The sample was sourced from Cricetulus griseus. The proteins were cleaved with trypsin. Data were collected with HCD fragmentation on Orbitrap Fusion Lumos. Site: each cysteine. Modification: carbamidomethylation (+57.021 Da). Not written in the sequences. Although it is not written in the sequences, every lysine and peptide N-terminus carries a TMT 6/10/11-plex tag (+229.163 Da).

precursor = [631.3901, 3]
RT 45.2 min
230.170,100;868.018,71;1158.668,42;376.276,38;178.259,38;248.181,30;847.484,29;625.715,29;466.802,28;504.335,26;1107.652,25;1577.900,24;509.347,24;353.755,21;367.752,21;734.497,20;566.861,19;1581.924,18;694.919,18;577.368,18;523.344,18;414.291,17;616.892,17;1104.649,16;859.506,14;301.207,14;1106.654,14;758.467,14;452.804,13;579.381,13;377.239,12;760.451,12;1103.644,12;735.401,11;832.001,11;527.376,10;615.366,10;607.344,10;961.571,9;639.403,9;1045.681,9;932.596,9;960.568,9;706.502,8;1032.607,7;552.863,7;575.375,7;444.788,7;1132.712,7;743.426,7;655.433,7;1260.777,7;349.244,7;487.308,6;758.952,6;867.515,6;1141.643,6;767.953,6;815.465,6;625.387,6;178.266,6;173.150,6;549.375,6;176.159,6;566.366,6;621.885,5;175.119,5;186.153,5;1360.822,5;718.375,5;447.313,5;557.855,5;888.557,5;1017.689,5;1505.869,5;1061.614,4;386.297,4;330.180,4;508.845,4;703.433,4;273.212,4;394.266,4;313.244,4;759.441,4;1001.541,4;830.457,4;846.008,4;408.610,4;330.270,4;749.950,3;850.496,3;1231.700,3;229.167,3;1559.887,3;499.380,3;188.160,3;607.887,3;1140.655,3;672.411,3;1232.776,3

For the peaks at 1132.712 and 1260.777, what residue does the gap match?
The gap is 128.065, which matches glutamine (Q), residue mass 128.059.

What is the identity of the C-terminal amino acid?
Lysine [K].

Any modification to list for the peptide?
Nope.

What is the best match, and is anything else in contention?
FKPTLSQQQK, probability 99%

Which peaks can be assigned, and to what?
376.28 → y1
504.34 → y2
760.45 → y4
847.48 → y5
960.57 → y6
1061.61 → y7
1158.67 → y8
758.47 → y9++
377.24 → b1
734.50 → b2
367.75 → b2++
932.60 → b4
466.80 → b4++
1045.68 → b5
523.34 → b5++
1132.71 → b6
566.86 → b6++
1260.78 → b7
694.92 → b8++
758.95 → b9++
487.31 → y2-NH3
615.37 → y3-NH3
743.43 → y4-NH3
830.46 → y5-NH3
1140.66 → y8-H2O
1141.64 → y8-NH3
557.86 → b6-H2O++
621.89 → b7-H2O++
749.95 → b9-H2O++
349.24 → a1
706.50 → a2
1017.69 → a5
1232.78 → a7
625.39 → p-H2O+++
625.72 → p-NH3+++
230.17 → tag ion
961.57 → y6 M+1

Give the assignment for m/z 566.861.
What appears at m/z 566.861 is b6++, namely the first 6 residues (FKPTLS), charge 2+.

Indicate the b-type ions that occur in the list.
b1, b2, b4, b5, b6, b7, b8 and b9.

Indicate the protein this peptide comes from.
Inter-alpha-trypsin inhibitor heavy chain H4 (ITIH4, Q3T052, Bos taurus), residues 216 to 225; the same sequence is also encoded elsewhere (other genes: 6).